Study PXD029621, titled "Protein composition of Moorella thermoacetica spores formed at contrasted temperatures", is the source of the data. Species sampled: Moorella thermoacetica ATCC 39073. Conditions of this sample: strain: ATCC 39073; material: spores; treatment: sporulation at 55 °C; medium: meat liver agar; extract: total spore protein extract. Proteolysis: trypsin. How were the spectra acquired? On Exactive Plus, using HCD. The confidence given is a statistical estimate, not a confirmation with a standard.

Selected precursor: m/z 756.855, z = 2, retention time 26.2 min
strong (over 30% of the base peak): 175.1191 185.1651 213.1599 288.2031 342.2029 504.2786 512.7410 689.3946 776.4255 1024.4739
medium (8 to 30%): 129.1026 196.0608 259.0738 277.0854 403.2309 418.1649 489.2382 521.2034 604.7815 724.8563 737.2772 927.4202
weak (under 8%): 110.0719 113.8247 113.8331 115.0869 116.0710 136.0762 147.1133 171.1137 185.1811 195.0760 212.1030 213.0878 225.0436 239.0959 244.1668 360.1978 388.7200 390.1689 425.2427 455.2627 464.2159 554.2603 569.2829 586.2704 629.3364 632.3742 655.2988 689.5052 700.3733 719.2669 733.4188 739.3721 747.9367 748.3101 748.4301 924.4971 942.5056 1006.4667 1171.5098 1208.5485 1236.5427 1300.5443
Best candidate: VIEM[Oxidation]PC[Trioxidation]SGKTDIR
Match confidence: very likely, 90%
Runners-up: none close
PTMs: oxidation on M4 and trioxidation on C6
Chemical formula: C60H105N17O24S2
Monoisotopic mass: 1511.6960 Da
Backbone bonds with an ion: 11 of 12
Order not fixed by the main ion series: V1-I2
Explained peaks: y1 175.1191 | y2 288.2031 | y3 403.2309 | y4 504.2786 | y5 632.3742 | y6 689.3946 | y7 776.4255 | y7^2 388.7200 | y8 927.4202 | y8^2 464.2159 | y9 1024.4739 | y9^2 512.7410 | y10 1171.5098 | y11 1300.5443 | b2 213.1599 | b3 342.2029 | b4 489.2382 | y9-18 1006.4667 | b4-64 425.2427 | a2 185.1651 | precursor-64^2 724.8563 | internal EM[Oxidation]-18 259.0738 | internal EM[Oxidation] 277.0854 | internal IEM[Oxidation] 390.1689 | internal PC[Trioxidation]SGK 521.2034